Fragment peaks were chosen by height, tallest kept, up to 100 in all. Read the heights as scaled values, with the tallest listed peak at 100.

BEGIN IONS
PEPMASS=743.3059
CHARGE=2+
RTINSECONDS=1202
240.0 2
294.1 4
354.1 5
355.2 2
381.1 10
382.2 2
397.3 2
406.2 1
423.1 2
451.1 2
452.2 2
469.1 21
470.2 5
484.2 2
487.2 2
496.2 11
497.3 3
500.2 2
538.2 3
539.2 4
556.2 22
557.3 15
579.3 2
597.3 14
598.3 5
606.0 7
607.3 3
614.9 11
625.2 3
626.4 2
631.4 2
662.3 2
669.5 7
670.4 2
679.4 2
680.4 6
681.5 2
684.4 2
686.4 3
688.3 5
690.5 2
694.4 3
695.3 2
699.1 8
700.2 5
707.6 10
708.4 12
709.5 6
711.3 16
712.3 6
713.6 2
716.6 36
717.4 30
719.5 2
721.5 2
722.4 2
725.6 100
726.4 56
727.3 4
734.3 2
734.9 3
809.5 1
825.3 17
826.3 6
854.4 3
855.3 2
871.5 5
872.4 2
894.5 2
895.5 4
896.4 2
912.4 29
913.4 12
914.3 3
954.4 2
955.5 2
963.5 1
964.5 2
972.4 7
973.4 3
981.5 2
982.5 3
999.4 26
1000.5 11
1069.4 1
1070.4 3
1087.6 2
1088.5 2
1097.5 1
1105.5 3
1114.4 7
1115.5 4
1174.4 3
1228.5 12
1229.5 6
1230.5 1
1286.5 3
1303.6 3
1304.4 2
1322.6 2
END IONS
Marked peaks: 294.1 y2, 381.1 y3, 496.2 y4, 597.3 y5, 711.3 y6, 825.3 y7, 912.4 y8, 999.4 y9, 1114.4 y10, 1228.5 y11, 614.9 y11++, 1105.5 b10, 894.5 y8-H2O, 240.0 b2-H2O, 354.1 b3-H2O, 469.1 b4-H2O, 556.2 b5-H2O, 972.4 b9-H2O, 1174.4 b11-H2O, 382.2 y3 13C, 497.3 y4 13C, 598.3 y5 13C, 712.3 y6 13C, 826.3 y7 13C, 913.4 y8 13C, 1000.5 y9 13C, 1115.5 y10 13C, 1229.5 y11 13C
Candidates, best first:
1) EQNDSSNNTDSFK, probability 0.99
Molecular formula: C58H88N18O28
Monoisotopic mass: 1484.6015 Da
Mass error: -2.9 ppm
Cleavages seen: 10 of 12
From protein: NOL1/NOP2/sun family putative RNA methylase (SAMN02745229_00374, A0A1M5SS35)
Location: 353-365
Species: Butyrivibrio fibrisolvens
Residues whose order the peaks leave open: E1-Q2, F12-K13

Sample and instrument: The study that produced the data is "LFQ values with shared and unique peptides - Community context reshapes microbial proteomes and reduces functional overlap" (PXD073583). Proteins were proteolysed with trypsin. Spectra were acquired by CID fragmentation. The fragment scans are low resolution (about ±0.5 m/z).